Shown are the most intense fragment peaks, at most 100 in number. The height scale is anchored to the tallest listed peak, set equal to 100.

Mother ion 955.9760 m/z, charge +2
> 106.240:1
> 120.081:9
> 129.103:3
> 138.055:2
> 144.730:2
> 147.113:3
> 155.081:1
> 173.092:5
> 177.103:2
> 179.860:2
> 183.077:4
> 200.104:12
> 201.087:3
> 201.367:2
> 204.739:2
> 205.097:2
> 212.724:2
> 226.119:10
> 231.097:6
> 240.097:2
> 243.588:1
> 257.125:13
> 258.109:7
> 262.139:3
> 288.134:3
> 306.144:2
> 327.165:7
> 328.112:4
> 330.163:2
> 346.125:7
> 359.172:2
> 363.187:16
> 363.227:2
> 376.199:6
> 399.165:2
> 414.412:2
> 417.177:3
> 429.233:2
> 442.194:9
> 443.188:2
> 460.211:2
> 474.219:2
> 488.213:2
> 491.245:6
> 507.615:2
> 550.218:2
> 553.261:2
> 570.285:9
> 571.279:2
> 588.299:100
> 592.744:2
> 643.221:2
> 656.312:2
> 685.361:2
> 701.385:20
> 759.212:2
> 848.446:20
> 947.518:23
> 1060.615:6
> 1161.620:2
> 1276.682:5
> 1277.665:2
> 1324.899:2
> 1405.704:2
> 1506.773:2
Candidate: AQ[Deamidated]GFTEDTIVFLPQTDK - 70%; else AQGFTEDTIVFLPQTDK picked at isotope +1 - 25%
Either deamidation, or the instrument picked a heavier isotope.
Observed mass: 1909.937 Da
Annotation, assuming the first: 147.113 y1, 262.139 y2, 363.187 y3, 491.245 y4, 588.299 y5, 701.385 y6, 848.446 y7, 947.518 y8, 1060.615 y9, 1276.682 y11, 1405.704 y12, 1506.773 y13, 201.087 b2, 258.109 b3, 129.103 y1-H2O, 474.219 y4-NH3, 570.285 y5-H2O, 571.279 y5-NH3, 183.077 b2-H2O, 240.097 b3-H2O, 488.213 b5-H2O, 173.092 a2, 177.103 int GF-CO, 205.097 int GF, 226.119 int PQ, 231.097 int TE, 288.134 int GFT-H2O, 306.144 int GFT, 327.165 int PQT, 328.112 int TED-H2O, 330.163 int DTI, 346.125 int TED, 429.233 int DTIV, 442.194 int PQTD, 120.081 immonium F

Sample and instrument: Organism: Homo sapiens. Tandem mass spectra were obtained by HCD.